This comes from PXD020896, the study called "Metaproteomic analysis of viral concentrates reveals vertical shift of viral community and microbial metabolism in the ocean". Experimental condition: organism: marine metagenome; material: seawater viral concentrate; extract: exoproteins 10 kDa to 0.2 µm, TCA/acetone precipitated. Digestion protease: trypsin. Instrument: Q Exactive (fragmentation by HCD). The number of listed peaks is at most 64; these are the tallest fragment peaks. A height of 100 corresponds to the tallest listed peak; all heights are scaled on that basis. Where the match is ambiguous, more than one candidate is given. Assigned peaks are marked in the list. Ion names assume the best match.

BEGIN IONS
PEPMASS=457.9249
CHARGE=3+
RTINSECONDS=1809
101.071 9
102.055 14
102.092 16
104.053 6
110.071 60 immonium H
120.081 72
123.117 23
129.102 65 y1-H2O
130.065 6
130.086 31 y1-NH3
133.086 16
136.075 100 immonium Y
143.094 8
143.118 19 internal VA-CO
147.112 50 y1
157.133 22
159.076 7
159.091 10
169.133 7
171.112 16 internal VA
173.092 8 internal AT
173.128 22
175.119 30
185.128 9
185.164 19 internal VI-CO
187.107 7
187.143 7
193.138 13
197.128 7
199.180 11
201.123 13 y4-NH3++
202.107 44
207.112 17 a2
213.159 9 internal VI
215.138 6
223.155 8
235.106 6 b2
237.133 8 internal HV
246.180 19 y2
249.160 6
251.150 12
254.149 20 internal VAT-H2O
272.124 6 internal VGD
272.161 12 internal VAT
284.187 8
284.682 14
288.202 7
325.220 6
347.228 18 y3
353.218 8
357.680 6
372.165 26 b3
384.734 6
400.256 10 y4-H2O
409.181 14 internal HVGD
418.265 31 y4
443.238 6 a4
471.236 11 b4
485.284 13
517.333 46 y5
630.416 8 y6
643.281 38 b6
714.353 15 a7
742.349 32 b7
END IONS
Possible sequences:
  YAHVGDVIVATVK (0.99)
PTMs: none
Elemental formula: C63H102N16O18
Mass error: -2.1 ppm
Explained intensity: 61%
Precursor neutral mass: 1370.753 Da